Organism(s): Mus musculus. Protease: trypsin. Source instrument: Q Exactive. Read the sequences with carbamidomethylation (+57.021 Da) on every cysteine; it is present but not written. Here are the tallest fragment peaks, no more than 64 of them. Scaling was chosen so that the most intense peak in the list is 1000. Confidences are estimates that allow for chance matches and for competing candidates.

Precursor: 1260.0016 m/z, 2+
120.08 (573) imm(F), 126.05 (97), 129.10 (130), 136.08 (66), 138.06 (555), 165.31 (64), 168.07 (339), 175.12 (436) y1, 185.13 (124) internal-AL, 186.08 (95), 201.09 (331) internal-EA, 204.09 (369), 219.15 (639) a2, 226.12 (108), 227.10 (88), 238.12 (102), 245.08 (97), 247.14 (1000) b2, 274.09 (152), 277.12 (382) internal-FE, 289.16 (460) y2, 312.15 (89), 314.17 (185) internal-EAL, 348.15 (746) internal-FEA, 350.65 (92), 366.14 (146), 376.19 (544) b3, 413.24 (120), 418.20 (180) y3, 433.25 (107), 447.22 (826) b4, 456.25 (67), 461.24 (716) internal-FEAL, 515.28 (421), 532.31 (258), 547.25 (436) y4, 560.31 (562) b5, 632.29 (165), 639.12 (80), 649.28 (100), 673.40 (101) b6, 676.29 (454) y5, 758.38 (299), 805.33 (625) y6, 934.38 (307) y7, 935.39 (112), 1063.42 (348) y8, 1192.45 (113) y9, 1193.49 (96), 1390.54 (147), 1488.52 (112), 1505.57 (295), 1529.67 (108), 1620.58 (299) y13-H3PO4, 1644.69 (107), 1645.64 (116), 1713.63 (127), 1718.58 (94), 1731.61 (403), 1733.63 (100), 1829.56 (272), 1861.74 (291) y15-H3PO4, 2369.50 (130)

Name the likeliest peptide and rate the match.
1. VFEALIQDDS(+79.97)EEEEEEEENR (prob. 99%)

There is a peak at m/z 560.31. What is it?
It is b5 at m/z 560.31: the first 5 residues (VFEAL), charge 1+.

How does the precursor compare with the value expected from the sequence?
Theoretical m/z 1260.0027; mass error -0.9 ppm.